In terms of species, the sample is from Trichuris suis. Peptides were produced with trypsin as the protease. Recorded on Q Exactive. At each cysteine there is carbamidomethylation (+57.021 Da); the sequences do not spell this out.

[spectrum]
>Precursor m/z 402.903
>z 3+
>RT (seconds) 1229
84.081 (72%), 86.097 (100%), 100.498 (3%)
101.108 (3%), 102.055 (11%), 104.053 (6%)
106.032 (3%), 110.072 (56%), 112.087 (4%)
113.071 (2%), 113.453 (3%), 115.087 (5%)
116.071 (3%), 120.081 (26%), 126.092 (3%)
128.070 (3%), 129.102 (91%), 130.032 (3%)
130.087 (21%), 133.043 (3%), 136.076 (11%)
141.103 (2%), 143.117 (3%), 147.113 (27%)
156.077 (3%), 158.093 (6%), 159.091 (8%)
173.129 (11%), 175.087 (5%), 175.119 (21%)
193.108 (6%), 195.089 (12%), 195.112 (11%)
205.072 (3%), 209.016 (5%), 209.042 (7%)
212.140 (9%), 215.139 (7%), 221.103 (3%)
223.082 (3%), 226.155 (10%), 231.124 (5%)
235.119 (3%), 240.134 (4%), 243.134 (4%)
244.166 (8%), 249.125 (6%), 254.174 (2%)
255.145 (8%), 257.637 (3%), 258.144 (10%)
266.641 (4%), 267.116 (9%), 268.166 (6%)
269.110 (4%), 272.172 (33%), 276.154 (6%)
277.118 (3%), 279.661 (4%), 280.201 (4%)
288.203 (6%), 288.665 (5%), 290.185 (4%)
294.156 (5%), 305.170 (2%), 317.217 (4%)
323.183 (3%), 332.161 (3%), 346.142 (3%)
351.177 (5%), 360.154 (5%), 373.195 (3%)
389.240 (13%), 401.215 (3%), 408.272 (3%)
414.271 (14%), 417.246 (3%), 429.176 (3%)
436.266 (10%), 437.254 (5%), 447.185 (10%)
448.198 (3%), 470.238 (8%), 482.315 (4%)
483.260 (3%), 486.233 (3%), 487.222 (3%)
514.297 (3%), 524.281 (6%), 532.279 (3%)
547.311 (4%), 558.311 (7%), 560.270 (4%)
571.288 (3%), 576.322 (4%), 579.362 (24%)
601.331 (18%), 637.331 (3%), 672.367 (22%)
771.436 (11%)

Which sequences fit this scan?
LKGHVASIEPR
How sure: 0.99

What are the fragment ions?
y1 +R 175.12 | y2 +P 272.17 | y3 +E 401.22 | y4 +I 514.30 | y5 +S 601.33 | y6 +A 672.37 | y7 +V 771.44 | y9++ +GH 483.26 | y10++ +K 547.31 | b4 436.27 | y1-NH3 158.09 | y2-NH3 255.15 | b3-H2O++ 141.10 | a4 408.27 | int(VAS-H2O) 240.13 | int(VAS) 258.14 | int(GHV) 294.16 | int(KGH) 323.18 | immonium K-NH3 84.08 | immonium L/I 86.10 | immonium K 101.11 | immonium E 102.06 | immonium H 110.07 | immonium R-NH3 112.09

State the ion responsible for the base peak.
The peak at m/z 86.097 belongs to immonium L/I, i.e. the immonium ion of leucine or isoleucine.